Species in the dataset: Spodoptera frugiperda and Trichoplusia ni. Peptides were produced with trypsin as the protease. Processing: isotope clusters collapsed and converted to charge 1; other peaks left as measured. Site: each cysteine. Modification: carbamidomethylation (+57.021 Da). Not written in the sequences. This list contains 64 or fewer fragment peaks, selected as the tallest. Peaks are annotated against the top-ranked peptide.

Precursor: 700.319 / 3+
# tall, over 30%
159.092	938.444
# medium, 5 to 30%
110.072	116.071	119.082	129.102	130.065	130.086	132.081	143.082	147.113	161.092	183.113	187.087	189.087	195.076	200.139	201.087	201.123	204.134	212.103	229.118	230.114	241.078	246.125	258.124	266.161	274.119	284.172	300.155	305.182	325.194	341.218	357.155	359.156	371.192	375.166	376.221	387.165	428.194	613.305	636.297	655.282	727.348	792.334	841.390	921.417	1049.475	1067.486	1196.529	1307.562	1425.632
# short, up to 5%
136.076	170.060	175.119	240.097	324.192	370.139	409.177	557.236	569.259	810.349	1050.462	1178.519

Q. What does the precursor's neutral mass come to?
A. 2097.935 Da = 3 × (m/z − 1.00728).

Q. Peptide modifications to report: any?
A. No, nothing to report.

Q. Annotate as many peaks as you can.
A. 147.113 is y1, 284.172 is y2, 613.305 is y5, 727.348 is y6, 841.390 is y7, 938.444 is y8, 1067.486 is y9, 1196.529 is y10, 1425.632 is y12, 189.087 is b2, 375.166 is b3, 129.102 is y1-H2O, 130.086 is y1-NH3, 266.161 is y2-H2O, 921.417 is y8-NH3, 1049.475 is y9-H2O, 1050.462 is y9-NH3, 1178.519 is y10-H2O, 1307.562 is y11-NH3, 357.155 is b3-H2O, 428.194 is b4-H2O, 557.236 is b5-H2O, 161.092 is a2, 183.113 is internal VT-H2O, 201.087 is internal AE, 201.123 is internal VT, 212.103 is internal PN, 229.118 is internal EV, 230.114 is internal TQ, 246.125 is internal SW-CO, 258.124 is internal WA, 274.119 is internal SW, 300.155 is internal AEV, 359.156 is internal TQE, 387.165 is internal WAE, 655.282 is internal PNNSNQ, 110.072 is immonium H, 159.092 is immonium W

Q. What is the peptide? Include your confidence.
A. {"TSWAEVTQEEPNNSNQHK": "secure, 99%"}

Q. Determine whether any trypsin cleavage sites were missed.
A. None present.

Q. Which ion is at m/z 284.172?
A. m/z 284.172, ion y2, the last 2 residues (HK), charge 1+.